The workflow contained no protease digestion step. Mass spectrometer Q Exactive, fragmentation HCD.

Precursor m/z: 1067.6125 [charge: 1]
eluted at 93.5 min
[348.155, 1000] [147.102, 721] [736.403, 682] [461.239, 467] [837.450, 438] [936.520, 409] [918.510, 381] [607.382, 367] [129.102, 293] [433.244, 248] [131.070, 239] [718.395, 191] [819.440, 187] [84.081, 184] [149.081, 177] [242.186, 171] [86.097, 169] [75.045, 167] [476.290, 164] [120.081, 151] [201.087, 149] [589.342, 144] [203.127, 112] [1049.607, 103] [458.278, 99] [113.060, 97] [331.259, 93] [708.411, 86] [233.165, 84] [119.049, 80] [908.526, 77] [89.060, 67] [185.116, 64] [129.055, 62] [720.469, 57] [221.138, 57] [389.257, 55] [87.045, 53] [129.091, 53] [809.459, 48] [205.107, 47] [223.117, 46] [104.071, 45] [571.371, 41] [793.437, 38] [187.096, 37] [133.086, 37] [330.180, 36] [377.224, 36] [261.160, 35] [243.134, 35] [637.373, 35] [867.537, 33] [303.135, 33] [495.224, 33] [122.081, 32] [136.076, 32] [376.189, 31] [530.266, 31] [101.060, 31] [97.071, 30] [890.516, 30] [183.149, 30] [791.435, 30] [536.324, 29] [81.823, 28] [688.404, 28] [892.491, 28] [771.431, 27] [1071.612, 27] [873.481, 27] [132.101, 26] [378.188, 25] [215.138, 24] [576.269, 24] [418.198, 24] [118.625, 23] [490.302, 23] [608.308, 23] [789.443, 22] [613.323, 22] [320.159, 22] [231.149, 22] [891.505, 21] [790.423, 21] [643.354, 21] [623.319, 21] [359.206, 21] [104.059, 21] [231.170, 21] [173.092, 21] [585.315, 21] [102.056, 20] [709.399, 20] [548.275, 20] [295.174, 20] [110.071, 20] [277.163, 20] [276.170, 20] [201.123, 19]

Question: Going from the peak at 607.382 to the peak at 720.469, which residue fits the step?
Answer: The gap amounts to 113.087; the matching residue is leucine or isoleucine (L/I) at residue mass 113.084.

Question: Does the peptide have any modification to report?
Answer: The answer is no.

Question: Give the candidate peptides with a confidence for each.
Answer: AEFIKFTVI
Posterior probability: 0.99

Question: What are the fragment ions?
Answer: 84.081: K-NH3 immonium, 86.097: L/I immonium, 102.056: E immonium, 120.081: F immonium, 132.101: y(1), 173.092: a(2), 201.087: b(2), 201.123: int(TV), 231.170: y(2), 233.165: int(FI-CO), 242.186: int(IK), 261.160: int(FI), 276.170: int(KF), 320.159: a(3), 348.155: b(3), 389.257: int(FIK), 433.244: a(4), 461.239: b(4), 476.290: int(KFTV), 490.302: int(IKFT), 536.324: int(FIKF), 607.382: y(5), 708.411: a(6), 718.395: b(6)-H2O, 720.469: y(6), 736.403: b(6), 809.459: a(7), 819.440: b(7)-H2O, 837.450: b(7), 867.537: y(7), 908.526: a(8), 918.510: b(8)-H2O, 936.520: b(8), 1049.607: precursor-H2O

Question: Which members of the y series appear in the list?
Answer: y1, y2, y5, y6 and y7.

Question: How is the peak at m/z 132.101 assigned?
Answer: Ion: y(1). m/z: 132.101. Corresponds to the last residue (I), charge 1+.

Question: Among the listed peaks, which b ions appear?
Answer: b2, b3, b4, b6, b7 and b8.

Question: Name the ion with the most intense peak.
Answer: That's b(3) at m/z 348.155, in other words the first 3 residues (AEF), charge 1+.